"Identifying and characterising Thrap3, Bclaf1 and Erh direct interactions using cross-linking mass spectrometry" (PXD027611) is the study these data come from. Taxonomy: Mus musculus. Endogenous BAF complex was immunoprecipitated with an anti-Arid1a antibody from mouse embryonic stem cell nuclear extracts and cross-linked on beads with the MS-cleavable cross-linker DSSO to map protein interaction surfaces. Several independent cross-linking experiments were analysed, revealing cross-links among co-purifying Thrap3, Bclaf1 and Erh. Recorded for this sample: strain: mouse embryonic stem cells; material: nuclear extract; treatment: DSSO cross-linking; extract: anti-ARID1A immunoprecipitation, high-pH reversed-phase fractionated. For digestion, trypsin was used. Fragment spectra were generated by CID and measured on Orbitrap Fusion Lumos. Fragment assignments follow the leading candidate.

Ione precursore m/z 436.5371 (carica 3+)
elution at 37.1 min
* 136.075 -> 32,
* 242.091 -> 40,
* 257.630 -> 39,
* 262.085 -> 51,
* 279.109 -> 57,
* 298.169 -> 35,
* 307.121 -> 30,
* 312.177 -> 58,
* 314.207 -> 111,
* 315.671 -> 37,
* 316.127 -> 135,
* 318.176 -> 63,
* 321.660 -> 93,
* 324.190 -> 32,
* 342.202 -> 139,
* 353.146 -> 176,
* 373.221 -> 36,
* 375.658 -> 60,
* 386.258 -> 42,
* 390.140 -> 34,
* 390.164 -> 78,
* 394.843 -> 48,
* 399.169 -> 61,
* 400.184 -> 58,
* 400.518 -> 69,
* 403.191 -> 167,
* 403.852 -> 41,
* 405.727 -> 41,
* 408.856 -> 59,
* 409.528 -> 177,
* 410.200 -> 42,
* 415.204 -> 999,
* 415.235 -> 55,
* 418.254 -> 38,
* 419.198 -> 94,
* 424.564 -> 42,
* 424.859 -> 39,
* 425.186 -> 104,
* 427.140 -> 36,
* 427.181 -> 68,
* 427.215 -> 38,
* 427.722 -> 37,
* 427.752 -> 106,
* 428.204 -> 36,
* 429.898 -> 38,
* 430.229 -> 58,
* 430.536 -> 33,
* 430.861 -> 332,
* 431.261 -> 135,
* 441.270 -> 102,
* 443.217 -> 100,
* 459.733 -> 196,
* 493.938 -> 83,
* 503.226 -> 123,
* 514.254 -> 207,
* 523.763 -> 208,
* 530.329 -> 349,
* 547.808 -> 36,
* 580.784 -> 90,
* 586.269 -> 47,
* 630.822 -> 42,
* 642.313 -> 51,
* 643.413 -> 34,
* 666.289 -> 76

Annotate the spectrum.
mz,ion
136.075,immonium Y
257.630,y4^2+
262.085,b2
312.177,y2
321.660,y5^2+
390.140,b3
403.191,y6^2+
415.204,precursor-CH4SO^3+
430.536,precursor-H2O^3+
430.861,precursor-NH3^3+
443.217,y3
459.733,y7^2+
503.226,b4
514.254,y4
523.763,y8^2+
580.784,y9^2+
642.313,y5
666.289,b5

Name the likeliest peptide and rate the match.
M[+15.9949]NQLYQAMHR, probability 99%